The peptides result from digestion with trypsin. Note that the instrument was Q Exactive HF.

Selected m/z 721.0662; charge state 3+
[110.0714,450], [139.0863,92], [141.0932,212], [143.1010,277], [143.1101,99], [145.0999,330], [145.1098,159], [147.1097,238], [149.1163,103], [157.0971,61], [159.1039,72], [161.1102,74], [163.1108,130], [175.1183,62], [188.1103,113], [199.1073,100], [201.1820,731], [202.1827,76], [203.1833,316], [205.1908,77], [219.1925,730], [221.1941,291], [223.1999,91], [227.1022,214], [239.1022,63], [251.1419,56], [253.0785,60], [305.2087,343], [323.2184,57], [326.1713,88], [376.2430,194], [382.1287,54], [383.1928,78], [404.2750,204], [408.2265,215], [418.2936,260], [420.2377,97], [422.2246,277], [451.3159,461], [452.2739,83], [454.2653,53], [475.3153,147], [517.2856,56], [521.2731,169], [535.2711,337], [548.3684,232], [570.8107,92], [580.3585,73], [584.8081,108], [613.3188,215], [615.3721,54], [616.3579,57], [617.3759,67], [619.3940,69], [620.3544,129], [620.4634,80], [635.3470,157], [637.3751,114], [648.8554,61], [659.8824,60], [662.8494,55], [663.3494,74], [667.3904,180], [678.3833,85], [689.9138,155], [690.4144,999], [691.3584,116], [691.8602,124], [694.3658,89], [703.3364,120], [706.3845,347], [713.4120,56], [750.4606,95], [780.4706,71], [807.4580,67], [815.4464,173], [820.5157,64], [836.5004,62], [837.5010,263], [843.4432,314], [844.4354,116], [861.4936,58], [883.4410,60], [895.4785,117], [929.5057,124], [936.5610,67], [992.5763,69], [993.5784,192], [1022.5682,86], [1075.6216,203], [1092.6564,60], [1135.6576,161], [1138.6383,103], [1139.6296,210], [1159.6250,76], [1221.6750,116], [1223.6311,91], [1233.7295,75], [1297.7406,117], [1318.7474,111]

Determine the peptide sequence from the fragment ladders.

For precursor m/z 721.0662 and charge 3+: neutral mass 2160.177 Da.

From a start of water plus a proton (19.018), the y ions read from the C-terminal end:
y1 451.3159: +432.2981 = K(+304.21)
y2 580.3585: +129.0426 = E
y3 667.3904: +87.0319 = S
y4 780.4706: +113.0802 = L/I
y5 837.5010: +57.0304 = G
y6 936.5610: +99.0600 = V
y7 993.5784: +57.0174 = G
y8 1092.6564: +99.0780 = V
y10 1318.7474: +226.0910 = tentatively E + P, order unknown
How far from the last y ion to MH+? 842.44 = residues not identified by this step

b ladder as read from the N-terminus, with a proton (1.007) as the base:
b1 376.2430: +375.2357 = A with the terminal +304.21
b2 475.3153: +99.0723 = V
b3 635.3470: +160.0317 = C(+57.02)
b4 706.3845: +71.0375 = A
b5 843.4432: +137.0587 = H

Reading, N- to C-terminus: [iTRAQ8plex]-AVC[Carbamidomethyl]AH[226.0910 Da]VGVGLSEK[iTRAQ8plex] (unresolved stretches are given as masses). I and L are not distinguished.

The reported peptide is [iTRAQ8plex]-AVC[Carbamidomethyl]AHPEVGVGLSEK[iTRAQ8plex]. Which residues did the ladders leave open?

226.0910: PE, 226.095 by calculation
Its calculated mass is 2160.182 Da, and the precursor gives 2160.177.

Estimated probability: 99%
Assigned peaks:
451.3159  y1
580.3585  y2
667.3904  y3
780.4706  y4
837.5010  y5
936.5610  y6
993.5784  y7
1092.6564  y8
1318.7474  y10
659.8824  y10(2+)
376.2430  b1
475.3153  b2
635.3470  b3
706.3845  b4
843.4432  b5
422.2246  b5(2+)
535.2711  b7(2+)
584.8081  b8(2+)
613.3188  b9(2+)
662.8494  b10(2+)
691.3584  b11(2+)
1075.6216  y8-NH3
815.4464  a5
326.1713  int PEV
383.1928  int PEVG
110.0714  imm(H)
305.2087  cleaved tag
663.3494  b10(2+)+i
691.8602  b11(2+)+i